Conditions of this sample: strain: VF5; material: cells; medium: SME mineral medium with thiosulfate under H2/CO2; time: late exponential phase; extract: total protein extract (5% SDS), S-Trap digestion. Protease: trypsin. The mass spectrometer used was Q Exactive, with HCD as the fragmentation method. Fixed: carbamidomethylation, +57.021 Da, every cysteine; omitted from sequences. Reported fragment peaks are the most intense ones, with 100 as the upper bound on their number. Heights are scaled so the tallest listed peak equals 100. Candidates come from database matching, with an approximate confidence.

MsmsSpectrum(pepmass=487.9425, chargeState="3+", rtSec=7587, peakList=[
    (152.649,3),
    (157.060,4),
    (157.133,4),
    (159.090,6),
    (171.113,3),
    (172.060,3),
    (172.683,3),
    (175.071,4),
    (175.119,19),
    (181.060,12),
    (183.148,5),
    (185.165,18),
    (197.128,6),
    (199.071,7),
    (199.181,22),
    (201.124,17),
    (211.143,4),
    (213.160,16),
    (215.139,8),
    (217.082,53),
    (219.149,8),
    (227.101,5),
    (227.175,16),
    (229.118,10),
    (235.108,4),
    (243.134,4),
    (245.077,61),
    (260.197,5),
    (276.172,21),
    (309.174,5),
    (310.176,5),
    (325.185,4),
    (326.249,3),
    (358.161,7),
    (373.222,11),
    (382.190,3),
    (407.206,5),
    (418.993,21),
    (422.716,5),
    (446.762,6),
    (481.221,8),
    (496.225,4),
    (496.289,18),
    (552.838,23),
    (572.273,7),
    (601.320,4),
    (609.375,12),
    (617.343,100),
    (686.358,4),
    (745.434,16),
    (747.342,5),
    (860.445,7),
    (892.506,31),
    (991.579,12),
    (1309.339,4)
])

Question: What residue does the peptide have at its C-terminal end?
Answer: It is arginine (R).

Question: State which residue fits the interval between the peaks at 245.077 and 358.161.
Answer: A gap of 113.084 fits leucine or isoleucine (L/I), residue mass 113.084.

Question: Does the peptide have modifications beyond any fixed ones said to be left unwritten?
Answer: None.

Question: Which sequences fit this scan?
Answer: DEIIVFKPLTMR
Confidence in the match: 0.99

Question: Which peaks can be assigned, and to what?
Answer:
m/z 175.12: y1
m/z 407.21: y3
m/z 617.34: y5
m/z 309.17: y5(2+)
m/z 745.43: y6
m/z 373.22: y6(2+)
m/z 892.51: y7
m/z 446.76: y7(2+)
m/z 991.58: y8
m/z 496.29: y8(2+)
m/z 552.84: y9(2+)
m/z 609.38: y10(2+)
m/z 245.08: b2
m/z 358.16: b3
m/z 217.08: a2
m/z 183.15: PL-CO internal
m/z 185.17: IV-CO internal
m/z 197.13: LT-H2O internal
m/z 199.18: II-CO internal
m/z 211.14: PL internal
m/z 213.16: IV internal
m/z 215.14: LT internal
m/z 227.18: II internal
m/z 243.13: EI internal
m/z 276.17: FK internal